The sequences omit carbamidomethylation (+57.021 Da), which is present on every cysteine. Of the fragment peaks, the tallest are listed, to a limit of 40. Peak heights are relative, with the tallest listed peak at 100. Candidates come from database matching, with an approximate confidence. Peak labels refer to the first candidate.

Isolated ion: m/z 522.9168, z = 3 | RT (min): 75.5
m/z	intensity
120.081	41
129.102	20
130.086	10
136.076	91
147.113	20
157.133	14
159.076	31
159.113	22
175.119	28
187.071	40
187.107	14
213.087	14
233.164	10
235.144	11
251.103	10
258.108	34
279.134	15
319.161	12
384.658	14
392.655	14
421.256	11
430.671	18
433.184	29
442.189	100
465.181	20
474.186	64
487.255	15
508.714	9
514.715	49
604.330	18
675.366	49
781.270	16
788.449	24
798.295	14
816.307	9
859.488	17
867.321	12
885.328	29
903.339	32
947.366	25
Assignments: 175.119 y1 +R, 235.144 a2, 136.076 Y immonium
Peptide matches:
  VYDYNCHVDLIR (0.35)
Measured neutral mass: 1565.729 Da

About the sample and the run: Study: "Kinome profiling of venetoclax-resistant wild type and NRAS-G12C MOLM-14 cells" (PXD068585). The sample is from Homo sapiens. Sample details: strain: MOLM-14; material: cells; genotype: NRAS G12C; extract: multiplexed kinase inhibitor bead enrichment. The digesting enzyme was trypsin. Acquired on Q Exactive HF with HCD.